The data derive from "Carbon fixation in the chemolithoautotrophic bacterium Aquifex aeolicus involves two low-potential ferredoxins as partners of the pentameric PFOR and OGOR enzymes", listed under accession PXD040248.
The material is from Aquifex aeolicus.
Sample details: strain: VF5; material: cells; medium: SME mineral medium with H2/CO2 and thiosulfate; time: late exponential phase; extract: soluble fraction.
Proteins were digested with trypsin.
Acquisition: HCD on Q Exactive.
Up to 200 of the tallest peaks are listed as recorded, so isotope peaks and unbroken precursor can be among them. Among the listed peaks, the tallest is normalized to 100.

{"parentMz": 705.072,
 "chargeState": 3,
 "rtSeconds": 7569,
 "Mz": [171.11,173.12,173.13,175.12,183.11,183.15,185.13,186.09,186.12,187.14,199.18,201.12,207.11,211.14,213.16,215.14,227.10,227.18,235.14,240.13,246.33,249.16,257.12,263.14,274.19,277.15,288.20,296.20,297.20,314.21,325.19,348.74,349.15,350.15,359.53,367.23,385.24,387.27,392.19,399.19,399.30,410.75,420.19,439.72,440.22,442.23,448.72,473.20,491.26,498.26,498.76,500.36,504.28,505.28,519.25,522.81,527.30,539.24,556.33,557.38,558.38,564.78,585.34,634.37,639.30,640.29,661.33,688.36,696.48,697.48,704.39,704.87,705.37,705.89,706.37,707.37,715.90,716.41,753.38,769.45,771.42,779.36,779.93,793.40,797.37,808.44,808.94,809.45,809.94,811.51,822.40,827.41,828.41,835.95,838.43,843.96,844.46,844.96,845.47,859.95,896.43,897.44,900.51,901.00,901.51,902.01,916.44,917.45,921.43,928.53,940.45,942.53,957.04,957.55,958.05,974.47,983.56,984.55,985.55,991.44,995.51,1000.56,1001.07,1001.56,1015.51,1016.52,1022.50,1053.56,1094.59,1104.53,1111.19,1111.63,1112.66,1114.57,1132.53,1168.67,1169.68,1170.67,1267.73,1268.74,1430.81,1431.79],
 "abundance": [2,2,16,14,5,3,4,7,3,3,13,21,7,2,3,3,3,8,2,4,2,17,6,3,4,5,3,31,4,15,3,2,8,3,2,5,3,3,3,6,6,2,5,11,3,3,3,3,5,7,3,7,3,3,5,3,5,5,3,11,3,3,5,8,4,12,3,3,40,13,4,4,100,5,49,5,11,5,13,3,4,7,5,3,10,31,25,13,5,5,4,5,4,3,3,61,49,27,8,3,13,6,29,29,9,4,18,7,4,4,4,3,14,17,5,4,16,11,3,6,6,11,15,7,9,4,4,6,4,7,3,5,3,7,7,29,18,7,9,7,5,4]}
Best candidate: LSLIAGQYVGKD[+57.0215]DPVLIVR [favoured, 80%]; else LSLIAGQYVGKDD[+57.0215]PVLIVR [outside chance, 10%]
The site of the modification is ambiguous.
Source protein: Fructose-1,6-bisphosphate aldolase/phosphatase (fbp, O67659); Species: Aquifex aeolicus; Neutral mass: 2112.194 Da
Peak annotations, taking the likeliest candidate: 173.13 a2; 175.12 y1; 183.11 b2-H2O; 185.13 internal IA; 186.09 internal GQ; 186.12 internal GK; 199.18 internal LI-CO; 201.12 b2; 213.16 internal VL; 227.18 internal LI; 235.14 internal YV-CO; 257.12 internal AGQ; 263.14 internal YV; 274.19 y2; 296.20 b3-H2O; 297.20 b3-H2O M+1; 314.21 b3; 348.74 y6²⁺; 349.15 internal GQY; 350.15 internal GQY M+1; 385.24 internal SLIA; 387.27 y3; 420.19 internal AGQY; 473.20 internal GKD[+57.0215]D; 500.36 y4; 556.33 y9²⁺; 634.37 y11²⁺; 696.48 y6; 697.48 y6 M+1; 715.90 y12²⁺; 716.41 y12²⁺ M+1; 771.42 y13-NH3²⁺; 779.93 y13²⁺; 808.44 y14²⁺; 808.94 y14²⁺ M+1; 809.45 y14²⁺ M+2; 811.51 y7; 843.96 y15²⁺; 844.46 y15²⁺ M+1; 844.96 y15²⁺ M+2; 845.47 y15²⁺ M+3; 900.51 y16²⁺; 901.00 y16²⁺ M+1; 901.51 y16²⁺ M+2; 902.01 y16²⁺ M+3; 957.04 y17²⁺; 957.55 y17²⁺ M+1; 958.05 y17²⁺ M+2; 983.56 y8; 984.55 y8 M+1; 985.55 y8 M+2; 1000.56 y18²⁺; 1001.07 y18²⁺ M+1; 1001.56 y18²⁺ M+2; 1111.63 y9; 1112.66 b11-H2O; 1168.67 y10; 1169.68 y10 M+1; 1170.67 y10 M+2; 1267.73 y11; 1268.74 y11 M+1; 1430.81 y12